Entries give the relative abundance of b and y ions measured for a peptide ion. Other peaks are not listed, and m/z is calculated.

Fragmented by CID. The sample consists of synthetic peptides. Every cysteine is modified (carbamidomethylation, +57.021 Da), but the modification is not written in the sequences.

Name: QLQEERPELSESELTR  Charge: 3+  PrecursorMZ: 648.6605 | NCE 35
mass:259.650 | ab:2 | id:y4 2+; mass:276.167 | ab:19 | id:y2; mass:367.688 | ab:1 | id:y6 2+; mass:370.208 | ab:2 | id:b3; mass:389.251 | ab:16 | id:y3; mass:392.701 | ab:9 | id:b6 2+; mass:411.204 | ab:5 | id:y7 2+; mass:441.227 | ab:3 | id:b7 2+; mass:467.746 | ab:12 | id:y8 2+; mass:505.749 | ab:14 | id:b8 2+;
mass:518.293 | ab:21 | id:y4; mass:532.267 | ab:1 | id:y9 2+; mass:562.291 | ab:100 | id:b9 2+; mass:580.793 | ab:57 | id:y10 2+; mass:605.325 | ab:76 | id:y5; mass:628.294 | ab:11 | id:b5; mass:670.328 | ab:43 | id:b11 2+; mass:713.844 | ab:36 | id:b12 2+; mass:723.365 | ab:1 | id:y12 2+; mass:734.368 | ab:27 | id:y6;
mass:778.365 | ab:26 | id:b13 2+; mass:784.395 | ab:51 | id:b6; mass:821.400 | ab:45 | id:y7; mass:834.907 | ab:88 | id:b14 2+; mass:885.431 | ab:46 | id:b15 2+; mass:934.484 | ab:9 | id:y8; mass:1010.490 | ab:10 | id:b8; mass:1063.527 | ab:2 | id:y9; mass:1123.574 | ab:5 | id:b9; mass:1160.579 | ab:8 | id:y10

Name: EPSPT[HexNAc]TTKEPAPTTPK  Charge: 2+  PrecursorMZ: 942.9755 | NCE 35
mass:345.213 | ab:2 | id:y3; mass:543.314 | ab:12 | id:y5; mass:711.404 | ab:31 | id:y7; mass:720.349 | ab:1 | id:b12 2+; mass:737.885 | ab:2 | id:y12 2+; mass:770.872 | ab:1 | id:b13 2+; mass:786.412 | ab:24 | id:y13 2+; mass:821.396 | ab:4 | id:b14 2+; mass:829.928 | ab:28 | id:y14 2+; mass:840.446 | ab:36 | id:y8;
mass:869.923 | ab:4 | id:b15 2+; mass:878.454 | ab:100 | id:y15 2+; mass:917.410 | ab:1 | id:b7; mass:968.541 | ab:6 | id:y9; mass:1045.505 | ab:1 | id:b8; mass:1069.589 | ab:6 | id:y10; mass:1170.636 | ab:5 | id:y11; mass:1174.547 | ab:4 | id:b9; mass:1342.637 | ab:3 | id:b11; mass:1439.690 | ab:2 | id:b12;
mass:1540.738 | ab:1 | id:b13; mass:1571.816 | ab:1 | id:y13; mass:1641.785 | ab:2 | id:b14; mass:1658.848 | ab:1 | id:y14

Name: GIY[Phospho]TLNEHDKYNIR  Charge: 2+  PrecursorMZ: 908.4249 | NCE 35
mass:288.203 | ab:2 | id:y2; mass:402.246 | ab:15 | id:y3; mass:414.142 | ab:8 | id:b3; mass:473.249 | ab:4 | id:y7 2+; mass:504.713 | ab:2 | id:b8 2+; mass:515.190 | ab:8 | id:b4; mass:562.226 | ab:1 | id:b9 2+; mass:565.309 | ab:27 | id:y4; mass:594.791 | ab:5 | id:y9 2+; mass:628.274 | ab:3 | id:b5;
mass:651.333 | ab:4 | id:y10 2+; mass:693.404 | ab:100 | id:y5; mass:701.857 | ab:26 | id:y11 2+; mass:707.806 | ab:2 | id:b11 2+; mass:742.317 | ab:2 | id:b6; mass:808.431 | ab:39 | id:y6; mass:821.369 | ab:6 | id:b13 2+; mass:823.372 | ab:26 | id:y12 2+; mass:871.360 | ab:18 | id:b7; mass:879.914 | ab:14 | id:y13 2+;
mass:945.490 | ab:38 | id:y7; mass:1008.419 | ab:11 | id:b8; mass:1074.533 | ab:35 | id:y8; mass:1123.446 | ab:65 | id:b9; mass:1188.576 | ab:36 | id:y9; mass:1251.541 | ab:19 | id:b10; mass:1301.660 | ab:11 | id:y10; mass:1402.707 | ab:6 | id:y11; mass:1414.604 | ab:2 | id:b11; mass:1528.647 | ab:9 | id:b12;
mass:1641.731 | ab:18 | id:b13; mass:1645.737 | ab:2 | id:y12

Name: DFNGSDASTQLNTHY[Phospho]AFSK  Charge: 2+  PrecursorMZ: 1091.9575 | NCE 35
mass:377.146 | ab:2 | id:b3; mass:381.213 | ab:9 | id:y3; mass:434.167 | ab:2 | id:b4; mass:452.250 | ab:8 | id:y4; mass:521.199 | ab:16 | id:b5; mass:580.760 | ab:2 | id:y9 2+; mass:636.226 | ab:18 | id:b6; mass:644.790 | ab:4 | id:y10 2+; mass:695.280 | ab:21 | id:y5; mass:707.263 | ab:7 | id:b7;
mass:738.830 | ab:7 | id:y12 2+; mass:744.821 | ab:2 | id:b14 2+; mass:774.348 | ab:32 | id:y13 2+; mass:794.295 | ab:4 | id:b8; mass:831.862 | ab:17 | id:y14 2+; mass:832.339 | ab:21 | id:y6; mass:866.336 | ab:6 | id:b15 2+; mass:875.378 | ab:5 | id:y15 2+; mass:895.343 | ab:21 | id:b9; mass:901.854 | ab:6 | id:b16 2+;
mass:903.888 | ab:39 | id:y16 2+; mass:933.387 | ab:19 | id:y7; mass:960.910 | ab:35 | id:y17 2+; mass:975.389 | ab:2 | id:b17 2+; mass:1018.905 | ab:8 | id:b18 2+; mass:1023.401 | ab:10 | id:b10; mass:1034.444 | ab:100 | id:y18 2+; mass:1047.430 | ab:68 | id:y8; mass:1136.485 | ab:11 | id:b11; mass:1160.514 | ab:41 | id:y9;
mass:1250.528 | ab:3 | id:b12; mass:1288.572 | ab:3 | id:y10; mass:1351.576 | ab:3 | id:b13; mass:1389.620 | ab:31 | id:y11; mass:1476.652 | ab:39 | id:y12; mass:1488.635 | ab:11 | id:b14; mass:1547.689 | ab:36 | id:y13; mass:1662.716 | ab:12 | id:y14; mass:1731.665 | ab:14 | id:b15; mass:1802.702 | ab:11 | id:b16;
mass:1920.812 | ab:5 | id:y17; mass:1949.770 | ab:11 | id:b17

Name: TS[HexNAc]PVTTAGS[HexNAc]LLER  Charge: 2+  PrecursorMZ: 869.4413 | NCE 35
mass:304.162 | ab:17 | id:y2; mass:392.166 | ab:4 | id:b2; mass:417.246 | ab:36 | id:y3; mass:474.753 | ab:1 | id:y7 2+; mass:525.277 | ab:1 | id:y8 2+; mass:530.330 | ab:24 | id:y4; mass:588.288 | ab:6 | id:b4; mass:689.335 | ab:2 | id:b5; mass:790.383 | ab:1 | id:b6; mass:820.441 | ab:1 | id:y5;
mass:948.500 | ab:34 | id:y7; mass:1049.547 | ab:25 | id:y8; mass:1150.595 | ab:44 | id:y9; mass:1249.663 | ab:3 | id:y10; mass:1346.716 | ab:100 | id:y11; mass:1563.764 | ab:2 | id:b12

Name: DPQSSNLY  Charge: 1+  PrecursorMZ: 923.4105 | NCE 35
mass:341.146 | ab:2 | id:b3; mass:428.178 | ab:4 | id:b4; mass:515.210 | ab:2 | id:b5; mass:583.272 | ab:1 | id:y5; mass:629.253 | ab:9 | id:b6; mass:711.331 | ab:3 | id:y6; mass:742.337 | ab:100 | id:b7; mass:808.384 | ab:4 | id:y7

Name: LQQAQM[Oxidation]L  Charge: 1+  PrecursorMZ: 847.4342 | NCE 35
mass:242.150 | ab:2 | id:b2; mass:279.137 | ab:13 | id:y2; mass:370.208 | ab:11 | id:b3; mass:407.196 | ab:32 | id:y3; mass:441.246 | ab:17 | id:b4; mass:478.233 | ab:24 | id:y4; mass:569.304 | ab:65 | id:b5; mass:606.292 | ab:92 | id:y5; mass:716.340 | ab:100 | id:b6; mass:734.350 | ab:6 | id:y6

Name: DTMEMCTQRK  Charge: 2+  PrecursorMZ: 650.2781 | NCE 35
mass:217.082 | ab:3 | id:b2; mass:303.214 | ab:6 | id:y2; mass:346.679 | ab:3 | id:y5 2+; mass:348.122 | ab:3 | id:b3; mass:412.199 | ab:8 | id:y6 2+; mass:431.272 | ab:6 | id:y3; mass:477.165 | ab:25 | id:b4; mass:532.320 | ab:16 | id:y4; mass:542.241 | ab:26 | id:y8 2+; mass:577.225 | ab:5 | id:b9 2+;
mass:592.765 | ab:100 | id:y9 2+; mass:608.205 | ab:10 | id:b5; mass:692.351 | ab:31 | id:y5; mass:768.236 | ab:6 | id:b6; mass:823.391 | ab:47 | id:y6; mass:952.434 | ab:23 | id:y7; mass:997.342 | ab:1 | id:b8; mass:1083.474 | ab:8 | id:y8; mass:1153.443 | ab:8 | id:b9

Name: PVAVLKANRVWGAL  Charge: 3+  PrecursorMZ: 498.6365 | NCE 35
mass:197.128 | ab:10 | id:b2; mass:268.166 | ab:4 | id:b3; mass:340.229 | ab:2 | id:b7 2+; mass:367.234 | ab:6 | id:b4; mass:397.250 | ab:1 | id:b8 2+; mass:443.748 | ab:2 | id:y8 2+; mass:446.240 | ab:4 | id:y4; mass:475.301 | ab:4 | id:b9 2+; mass:480.318 | ab:13 | id:b5; mass:507.796 | ab:1 | id:y9 2+;
mass:524.835 | ab:2 | id:b10 2+; mass:564.338 | ab:5 | id:y10 2+; mass:608.413 | ab:2 | id:b6; mass:613.872 | ab:7 | id:y11 2+; mass:617.875 | ab:5 | id:b11 2+; mass:646.385 | ab:5 | id:b12 2+; mass:649.391 | ab:100 | id:y12 2+; mass:681.904 | ab:37 | id:b13 2+; mass:698.925 | ab:32 | id:y13 2+; mass:815.452 | ab:3 | id:y7;
mass:886.489 | ab:4 | id:y8